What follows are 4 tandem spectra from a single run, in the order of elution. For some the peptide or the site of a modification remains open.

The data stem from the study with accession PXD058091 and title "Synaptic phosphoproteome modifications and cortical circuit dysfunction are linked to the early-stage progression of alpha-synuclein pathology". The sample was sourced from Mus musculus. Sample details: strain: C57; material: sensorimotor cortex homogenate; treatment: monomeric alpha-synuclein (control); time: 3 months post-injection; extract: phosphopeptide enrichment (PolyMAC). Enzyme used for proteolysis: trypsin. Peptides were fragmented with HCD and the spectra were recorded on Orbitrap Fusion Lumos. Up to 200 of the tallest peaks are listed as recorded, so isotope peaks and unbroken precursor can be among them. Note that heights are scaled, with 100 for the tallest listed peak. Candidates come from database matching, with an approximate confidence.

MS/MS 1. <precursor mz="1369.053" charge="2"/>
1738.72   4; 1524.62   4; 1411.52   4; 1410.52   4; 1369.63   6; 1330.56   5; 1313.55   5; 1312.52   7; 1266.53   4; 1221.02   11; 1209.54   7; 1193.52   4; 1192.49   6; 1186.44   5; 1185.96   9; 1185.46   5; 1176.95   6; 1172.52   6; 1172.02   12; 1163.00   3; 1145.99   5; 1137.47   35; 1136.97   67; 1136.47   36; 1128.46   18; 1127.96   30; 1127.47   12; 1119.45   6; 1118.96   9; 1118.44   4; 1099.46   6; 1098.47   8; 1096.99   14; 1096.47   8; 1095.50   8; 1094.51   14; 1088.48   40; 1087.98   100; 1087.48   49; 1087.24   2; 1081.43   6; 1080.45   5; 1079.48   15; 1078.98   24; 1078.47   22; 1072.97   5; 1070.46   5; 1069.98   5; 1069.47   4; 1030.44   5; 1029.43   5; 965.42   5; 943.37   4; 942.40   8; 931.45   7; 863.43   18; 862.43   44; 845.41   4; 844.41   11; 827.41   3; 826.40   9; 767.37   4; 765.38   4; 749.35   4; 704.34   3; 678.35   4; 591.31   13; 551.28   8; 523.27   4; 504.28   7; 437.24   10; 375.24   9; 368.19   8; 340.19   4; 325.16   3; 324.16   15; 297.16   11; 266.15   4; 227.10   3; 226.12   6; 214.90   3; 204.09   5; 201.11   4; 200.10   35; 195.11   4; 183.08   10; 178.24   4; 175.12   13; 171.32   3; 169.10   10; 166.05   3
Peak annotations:
- 175.12: y1
- 183.08: b2-NH3
- 200.10: b2
- 201.11: b2 13C
- 266.15: internal PAP
- 297.16: b3
- 324.16: internal PPE
- 325.16: internal PPE 13C
- 368.19: b4
- 375.24: y3
- 437.24: internal PPEL
- 504.28: y4
- 551.28: internal PPELN
- 591.31: y5
- 678.35: y6
- 765.38: y7
- 844.41: y8-H2O
- 845.41: y8-H2O 13C
- 862.43: y8
- 863.43: y8 13C
- 931.45: y9-H3PO4
- 1029.43: y9
- 1094.51: y10-H3PO4
- 1095.50: y10-H3PO4 13C
- 1136.47: y20-H3PO4^2
- 1136.97: y20-H3PO4^2 13C
- 1137.47: y20-H3PO4^2 13C2
- 1176.95: y20-NH3^2
- 1185.46: y20^2
- 1185.96: y20^2 13C
- 1192.49: y10
- 1209.54: y11-H3PO4
Putative peptide: AQPAPPELNSES(+79.97)EDYS(+79.97)PSSSETVR
How sure: 50%
Competing matches: AQPAPPELNS(+79.97)ESEDYS(+79.97)PSSSETVR, probability 45%
Localization is not certain.
Precursor neutral mass: 2736.091 Da

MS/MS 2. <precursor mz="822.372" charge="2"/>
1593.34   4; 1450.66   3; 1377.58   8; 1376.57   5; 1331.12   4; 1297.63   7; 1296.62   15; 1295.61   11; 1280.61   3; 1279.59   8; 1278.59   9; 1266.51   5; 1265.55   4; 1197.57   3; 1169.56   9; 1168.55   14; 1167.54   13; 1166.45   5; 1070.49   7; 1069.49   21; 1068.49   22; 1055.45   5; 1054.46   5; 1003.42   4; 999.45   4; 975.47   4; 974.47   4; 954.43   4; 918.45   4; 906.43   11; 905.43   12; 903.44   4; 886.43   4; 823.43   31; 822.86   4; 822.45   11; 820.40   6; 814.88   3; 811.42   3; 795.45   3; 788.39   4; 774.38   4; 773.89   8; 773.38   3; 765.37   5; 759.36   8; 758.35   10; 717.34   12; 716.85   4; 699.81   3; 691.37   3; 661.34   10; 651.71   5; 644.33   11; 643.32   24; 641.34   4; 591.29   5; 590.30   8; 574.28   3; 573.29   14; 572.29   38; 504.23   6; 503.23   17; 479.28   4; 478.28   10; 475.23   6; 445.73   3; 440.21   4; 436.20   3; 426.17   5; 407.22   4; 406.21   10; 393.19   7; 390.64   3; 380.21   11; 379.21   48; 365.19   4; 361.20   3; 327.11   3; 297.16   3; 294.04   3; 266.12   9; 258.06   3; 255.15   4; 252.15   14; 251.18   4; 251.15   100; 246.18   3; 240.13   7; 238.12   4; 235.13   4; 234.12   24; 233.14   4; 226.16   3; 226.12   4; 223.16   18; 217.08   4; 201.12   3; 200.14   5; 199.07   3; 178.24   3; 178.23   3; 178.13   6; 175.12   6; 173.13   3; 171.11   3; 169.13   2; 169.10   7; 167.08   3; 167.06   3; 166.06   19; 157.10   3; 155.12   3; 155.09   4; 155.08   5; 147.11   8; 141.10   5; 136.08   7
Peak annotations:
- 136.08: imm(Y)
- 141.10: internal AP-CO
- 147.11: y1
- 169.10: internal AP
- 223.16: a2
- 233.14: b2-H2O
- 246.18: y2
- 251.15: b2
- 252.15: b2 13C
- 266.12: internal HQ
- 361.20: b3-H2O
- 379.21: b3
- 380.21: b3 13C
- 406.21: y3
- 407.22: y3 13C
- 475.23: y4-H3PO4
- 478.28: b4
- 479.28: b4 13C
- 572.29: y5-H3PO4
- 573.29: y5-H3PO4 13C
- 641.34: b5
- 643.32: y6-H3PO4
- 644.33: y6-H3PO4 13C
- 716.85: y12-H3PO4^2
- 758.35: y7-H3PO4
- 759.36: y7-H3PO4 13C
- 773.38: p-H3PO4^2
- 788.39: b6
- 903.44: b7
- 905.43: y8-H3PO4
- 906.43: y8-H3PO4 13C
- 974.47: b8
- 975.47: b8 13C
- 1068.49: y9-H3PO4
- 1069.49: y9-H3PO4 13C
- 1070.49: y9-H3PO4 13C2
- 1166.45: y9
- 1167.54: y10-H3PO4
- 1168.55: y10-H3PO4 13C
- 1169.56: y10-H3PO4 13C2
- 1265.55: y10
- 1295.61: y11-H3PO4
- 1296.62: y11-H3PO4 13C
- 1297.63: y11-H3PO4 13C2
- 1376.57: y11-NH3
Putative peptide: LHQVYFDAPS(+79.97)C(+57.02)VK
How sure: 99%
Cleavages seen: 10 of 12
Precursor neutral mass: 1642.729 Da

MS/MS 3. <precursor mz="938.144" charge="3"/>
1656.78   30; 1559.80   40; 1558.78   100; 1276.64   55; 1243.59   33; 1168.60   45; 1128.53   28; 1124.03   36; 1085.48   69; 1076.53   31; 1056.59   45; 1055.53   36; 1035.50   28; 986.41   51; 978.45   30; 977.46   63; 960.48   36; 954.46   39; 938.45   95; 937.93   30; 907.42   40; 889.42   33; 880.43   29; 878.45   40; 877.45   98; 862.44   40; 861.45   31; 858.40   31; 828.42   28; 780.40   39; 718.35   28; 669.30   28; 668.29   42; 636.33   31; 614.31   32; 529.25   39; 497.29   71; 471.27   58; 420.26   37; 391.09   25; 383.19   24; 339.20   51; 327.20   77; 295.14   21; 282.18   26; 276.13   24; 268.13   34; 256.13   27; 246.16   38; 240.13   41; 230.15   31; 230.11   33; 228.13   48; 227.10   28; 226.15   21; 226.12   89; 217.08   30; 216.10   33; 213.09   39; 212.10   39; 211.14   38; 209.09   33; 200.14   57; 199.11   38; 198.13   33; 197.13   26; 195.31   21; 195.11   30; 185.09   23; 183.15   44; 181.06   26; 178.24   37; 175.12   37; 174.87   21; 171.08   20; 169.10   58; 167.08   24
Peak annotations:
- 175.12: y1
- 200.14: a2
- 228.13: b2
- 246.16: y2
- 327.20: b3
- 471.27: y4
- 862.44: y24^3
- 1128.53: y9
- 1243.59: y23^2
- 1558.78: y15-H3PO4
- 1559.80: y15-H3PO4 13C
- 1656.78: y15
Putative peptide: NLVLTNGPALYPAATTSFSQKS(+79.97)PQAR
How sure: 70%
Competing matches: NLVLTNGPALYPAATTSFS(+79.97)QKSPQAR, probability 10%
Localization is not certain.
Precursor neutral mass: 2811.410 Da

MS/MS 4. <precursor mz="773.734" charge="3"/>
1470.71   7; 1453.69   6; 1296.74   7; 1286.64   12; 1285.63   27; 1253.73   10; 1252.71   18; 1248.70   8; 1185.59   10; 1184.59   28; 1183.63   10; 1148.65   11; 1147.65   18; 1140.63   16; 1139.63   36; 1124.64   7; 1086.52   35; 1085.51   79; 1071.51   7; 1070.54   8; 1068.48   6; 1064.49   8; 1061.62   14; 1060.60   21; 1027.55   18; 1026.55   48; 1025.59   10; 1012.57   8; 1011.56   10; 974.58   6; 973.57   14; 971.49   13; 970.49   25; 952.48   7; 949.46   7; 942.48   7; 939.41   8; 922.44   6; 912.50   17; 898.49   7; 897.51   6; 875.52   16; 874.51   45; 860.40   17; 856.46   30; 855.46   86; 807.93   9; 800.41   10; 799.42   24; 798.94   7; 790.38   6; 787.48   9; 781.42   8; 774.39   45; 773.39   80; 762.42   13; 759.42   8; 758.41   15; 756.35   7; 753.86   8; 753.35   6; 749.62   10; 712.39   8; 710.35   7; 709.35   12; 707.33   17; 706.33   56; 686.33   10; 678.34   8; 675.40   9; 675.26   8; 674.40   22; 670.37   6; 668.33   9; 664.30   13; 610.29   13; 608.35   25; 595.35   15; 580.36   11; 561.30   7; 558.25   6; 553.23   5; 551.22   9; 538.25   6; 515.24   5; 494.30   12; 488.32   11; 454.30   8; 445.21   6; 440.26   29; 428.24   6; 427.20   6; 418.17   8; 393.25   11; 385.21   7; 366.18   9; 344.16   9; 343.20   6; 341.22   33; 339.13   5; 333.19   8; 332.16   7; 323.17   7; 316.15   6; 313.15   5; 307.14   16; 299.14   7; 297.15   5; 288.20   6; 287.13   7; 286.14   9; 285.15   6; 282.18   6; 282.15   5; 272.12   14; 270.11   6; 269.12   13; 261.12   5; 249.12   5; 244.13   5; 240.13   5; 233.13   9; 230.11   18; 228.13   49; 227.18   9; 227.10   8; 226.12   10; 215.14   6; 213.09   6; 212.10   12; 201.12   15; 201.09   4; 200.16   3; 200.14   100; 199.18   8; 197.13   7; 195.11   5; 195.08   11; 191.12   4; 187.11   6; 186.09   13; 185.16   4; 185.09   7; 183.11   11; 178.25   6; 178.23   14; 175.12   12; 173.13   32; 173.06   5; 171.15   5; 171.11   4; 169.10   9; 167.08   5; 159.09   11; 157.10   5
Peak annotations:
- 159.09: imm(W)
- 175.12: y1
- 226.12: internal APG
- 269.12: internal GPN
- 282.18: internal LPA
- 288.20: y2
- 313.15: internal PNT
- 323.17: internal PAPG
- 366.18: internal PGPN
- 440.26: b4-H3PO4
- 488.32: y4
- 608.35: b6-H3PO4
- 674.40: y5
- 675.40: y5 13C
- 706.33: b6
- 707.33: b6 13C
- 762.42: b8-H3PO4
- 787.48: y6
- 860.40: b8
- 874.51: y7
- 875.52: y7 13C
- 973.57: y8
- 974.58: y8 13C
- 1060.60: y9
- 1071.51: b10
- 1147.65: y10
- 1148.65: y10 13C
- 1248.70: y11
Putative peptide: RTS(+79.97)LPAPGPNTSSVSLWSILR
How sure: 70%
Competing matches: RT(+79.97)SLPAPGPNTSSVSLWSILR, probability 30%
Localization is not certain.
Precursor neutral mass: 2318.180 Da
Probably co-isolated: NIILEEGKEILVGDVGQTVDDPYTTFVK, charge 4, m/z 773.91; its peaks: b2 228.13, b3 341.22, y3 393.25, b4 454.30, y4 494.30, y5 595.35, b6 712.39, y6 758.41, y7 855.46, b8 897.51, y8 970.49, b9 1026.55, y9 1085.51, b10 1139.63, y10 1184.59, b11 1252.71, y11 1285.63, y13 1470.71